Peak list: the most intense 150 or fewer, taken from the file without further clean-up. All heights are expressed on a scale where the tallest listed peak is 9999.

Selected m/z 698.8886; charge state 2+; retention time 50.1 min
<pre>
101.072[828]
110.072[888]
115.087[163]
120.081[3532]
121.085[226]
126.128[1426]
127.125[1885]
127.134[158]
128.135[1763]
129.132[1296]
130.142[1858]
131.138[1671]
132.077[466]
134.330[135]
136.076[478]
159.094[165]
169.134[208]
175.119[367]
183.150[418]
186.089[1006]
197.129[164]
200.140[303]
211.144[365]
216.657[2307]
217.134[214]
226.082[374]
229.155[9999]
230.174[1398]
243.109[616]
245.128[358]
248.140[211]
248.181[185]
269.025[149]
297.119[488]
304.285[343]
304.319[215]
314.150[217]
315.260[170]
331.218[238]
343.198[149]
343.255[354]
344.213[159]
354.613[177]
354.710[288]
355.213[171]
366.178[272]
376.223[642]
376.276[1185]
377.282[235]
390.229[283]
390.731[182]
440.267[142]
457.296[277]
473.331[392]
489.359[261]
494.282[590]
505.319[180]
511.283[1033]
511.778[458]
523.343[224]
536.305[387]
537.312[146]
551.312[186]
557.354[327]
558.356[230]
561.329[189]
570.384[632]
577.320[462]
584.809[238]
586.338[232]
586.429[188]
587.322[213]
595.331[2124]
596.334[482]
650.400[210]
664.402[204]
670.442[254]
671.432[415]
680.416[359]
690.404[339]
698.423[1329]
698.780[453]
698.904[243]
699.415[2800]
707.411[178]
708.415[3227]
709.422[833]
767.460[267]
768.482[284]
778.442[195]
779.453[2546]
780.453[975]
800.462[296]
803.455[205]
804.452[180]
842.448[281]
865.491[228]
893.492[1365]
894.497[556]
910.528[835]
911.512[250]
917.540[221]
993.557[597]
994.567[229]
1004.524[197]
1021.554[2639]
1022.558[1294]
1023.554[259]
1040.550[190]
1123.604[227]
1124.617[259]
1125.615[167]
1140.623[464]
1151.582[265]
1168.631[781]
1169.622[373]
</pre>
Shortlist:
* [TMT6plex]-TYTIANQFPL (very strong)
PTMs: a TMT 6/10/11-plex tag on the N-terminus
Monoisotopic mass: 1395.7601 Da
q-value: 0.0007
Precursor neutral mass: 1395.763 Da
Cleavage: one end was not made by the enzyme
Labelled peaks:
m/z 101.072: immonium Q
m/z 120.081: immonium F
m/z 121.085: immonium F iso1
m/z 126.128: reporter
m/z 127.125: reporter
m/z 127.134: reporter
m/z 128.135: reporter
m/z 129.132: reporter
m/z 130.142: reporter
m/z 131.138: reporter
m/z 136.076: immonium Y
m/z 186.089: int AN
m/z 211.144: y2-H2O
m/z 217.134: int FP-CO
m/z 229.155: y2
m/z 243.109: int NQ
m/z 245.128: int FP
m/z 331.218: b1
m/z 376.223: y3
m/z 494.282: b2
m/z 577.320: b3-H2O
m/z 595.331: b3
m/z 596.334: b3 iso1
m/z 680.416: a4
m/z 690.404: b4-H2O
m/z 708.415: b4
m/z 709.422: b4 iso1
m/z 779.453: b5
m/z 780.453: b5 iso1
m/z 893.492: b6
m/z 894.497: b6 iso1
m/z 993.557: a7
m/z 994.567: a7 iso1
m/z 1004.524: b7-NH3
m/z 1021.554: b7
m/z 1022.558: b7 iso1
m/z 1023.554: b7 iso2
m/z 1140.623: a8
m/z 1168.631: b8

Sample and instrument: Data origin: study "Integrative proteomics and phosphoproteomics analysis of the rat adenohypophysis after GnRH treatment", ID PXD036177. Source organism: Rattus norvegicus. Sample conditions: material: adenohypophysis; multiplexed conditions: negative control and GnRH (gonadorelin) treated. Cleaved with trypsin. Acquisition details: instrument Q Exactive HF, fragmentation HCD.